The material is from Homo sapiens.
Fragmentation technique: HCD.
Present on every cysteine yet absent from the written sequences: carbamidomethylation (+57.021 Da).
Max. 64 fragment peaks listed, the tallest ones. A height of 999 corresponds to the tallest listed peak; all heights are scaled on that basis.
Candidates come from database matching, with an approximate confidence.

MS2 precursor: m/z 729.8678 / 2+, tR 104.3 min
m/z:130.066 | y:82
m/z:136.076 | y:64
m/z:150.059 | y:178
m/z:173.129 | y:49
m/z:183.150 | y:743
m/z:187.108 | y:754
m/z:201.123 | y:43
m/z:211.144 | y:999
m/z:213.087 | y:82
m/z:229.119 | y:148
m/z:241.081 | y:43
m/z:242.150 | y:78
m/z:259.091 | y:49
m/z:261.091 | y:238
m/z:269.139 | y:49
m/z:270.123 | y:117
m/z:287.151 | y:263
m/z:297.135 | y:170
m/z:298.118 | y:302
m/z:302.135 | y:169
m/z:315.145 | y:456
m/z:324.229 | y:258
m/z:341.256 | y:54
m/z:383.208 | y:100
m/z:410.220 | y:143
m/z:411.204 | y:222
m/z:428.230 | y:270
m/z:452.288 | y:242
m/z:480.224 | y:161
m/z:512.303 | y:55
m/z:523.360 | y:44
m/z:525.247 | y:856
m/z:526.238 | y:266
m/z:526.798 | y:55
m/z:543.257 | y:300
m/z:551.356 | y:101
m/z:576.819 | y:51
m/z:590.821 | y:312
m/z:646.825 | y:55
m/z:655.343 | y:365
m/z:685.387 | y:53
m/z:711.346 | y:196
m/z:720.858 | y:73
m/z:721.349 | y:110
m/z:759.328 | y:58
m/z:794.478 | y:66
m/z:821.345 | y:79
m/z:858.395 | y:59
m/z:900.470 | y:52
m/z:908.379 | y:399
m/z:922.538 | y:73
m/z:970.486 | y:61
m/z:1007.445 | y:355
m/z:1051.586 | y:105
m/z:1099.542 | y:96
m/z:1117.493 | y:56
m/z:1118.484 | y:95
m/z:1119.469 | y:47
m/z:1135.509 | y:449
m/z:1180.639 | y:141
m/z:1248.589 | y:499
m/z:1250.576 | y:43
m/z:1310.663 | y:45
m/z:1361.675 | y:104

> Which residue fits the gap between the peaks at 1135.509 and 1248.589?
Gap of 113.080 observed, consistent with residue mass 113.084 for leucine or isoleucine (L/I).

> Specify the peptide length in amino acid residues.
12 residues.

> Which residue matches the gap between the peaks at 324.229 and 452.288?
Delta = 128.059; match: glutamine (Q) (residue mass 128.059).

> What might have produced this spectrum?
PLLQVSRQEEEM [0.99]

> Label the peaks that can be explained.
150.059 -> y1, 183.150 -> a2, 187.108 -> VS internal, 211.144 -> b2, 241.081 -> EE-H2O internal, 242.150 -> LQ internal, 259.091 -> EE internal, 261.091 -> y2-H2O, 324.229 -> b3, 452.288 -> b4, 523.360 -> a5, 543.257 -> RQEE internal, 551.356 -> b5, 590.821 -> b10++, 646.825 -> b11-NH3++, 655.343 -> b11++, 720.858 -> prec-H2O++, 721.349 -> prec-NH3++, 821.345 -> y6, 908.379 -> y7, 1007.445 -> y8, 1051.586 -> b9, 1117.493 -> y9-H2O, 1118.484 -> y9-NH3, 1135.509 -> y9, 1180.639 -> b10, 1248.589 -> y10, 1361.675 -> y11

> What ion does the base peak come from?
That peak, m/z 211.144, is b2: the first 2 residues (PL), charge 1+.

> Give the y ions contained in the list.
y1, y6, y7, y8, y9, y10 and y11.

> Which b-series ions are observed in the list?
b2, b3, b4, b5, b9, b10 and b11.

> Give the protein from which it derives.
Myosin-9 (MYH9, P35579), residues 836 to 847.